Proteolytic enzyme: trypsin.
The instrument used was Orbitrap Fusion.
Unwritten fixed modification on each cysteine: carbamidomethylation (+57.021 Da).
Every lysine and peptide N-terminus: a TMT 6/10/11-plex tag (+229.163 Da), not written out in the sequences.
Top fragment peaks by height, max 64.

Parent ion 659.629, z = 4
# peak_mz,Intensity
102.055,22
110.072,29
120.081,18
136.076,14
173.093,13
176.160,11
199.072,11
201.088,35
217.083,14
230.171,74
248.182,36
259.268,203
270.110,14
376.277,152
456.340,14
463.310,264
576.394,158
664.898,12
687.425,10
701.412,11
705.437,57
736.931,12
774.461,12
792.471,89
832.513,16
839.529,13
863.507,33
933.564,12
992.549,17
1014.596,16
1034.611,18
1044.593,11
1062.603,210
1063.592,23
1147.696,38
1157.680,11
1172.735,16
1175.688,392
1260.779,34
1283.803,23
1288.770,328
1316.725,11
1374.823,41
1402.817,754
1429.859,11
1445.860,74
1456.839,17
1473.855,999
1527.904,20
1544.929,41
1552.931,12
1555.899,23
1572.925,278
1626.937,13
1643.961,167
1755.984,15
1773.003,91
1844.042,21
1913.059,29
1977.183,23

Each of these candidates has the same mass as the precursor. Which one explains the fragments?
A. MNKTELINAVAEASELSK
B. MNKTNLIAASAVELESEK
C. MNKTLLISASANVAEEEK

Answer: A

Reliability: firm
Explained peaks: imm. E = 102.055, internal-AE-28 = 173.093, internal-SE-18 = 199.072, internal-AE = 201.088, internal-SE = 217.083, intact tag = 230.171, y1 = 376.277, y2 = 463.310, y3 = 576.394, y4-18 = 687.425, y4 = 705.437, y5-18 = 774.461, y5 = 792.471, b3 = 832.513, y6 = 863.507, b4 = 933.564, y7 = 992.549, a5 = 1034.611, b5-18 = 1044.593, b5 = 1062.603, y8 = 1063.592, a6 = 1147.696, b6-18 = 1157.680, b6 = 1175.688, a7 = 1260.779, b7 = 1288.770, a8 = 1374.823, b8 = 1402.817, a9 = 1445.860, b9-17 = 1456.839, b9 = 1473.855, a10 = 1544.929, b10-17 = 1555.899, b10 = 1572.925, b11-17 = 1626.937, b11 = 1643.961, b12-17 = 1755.984, b12 = 1773.003, b13 = 1844.042, b14-18 = 1913.059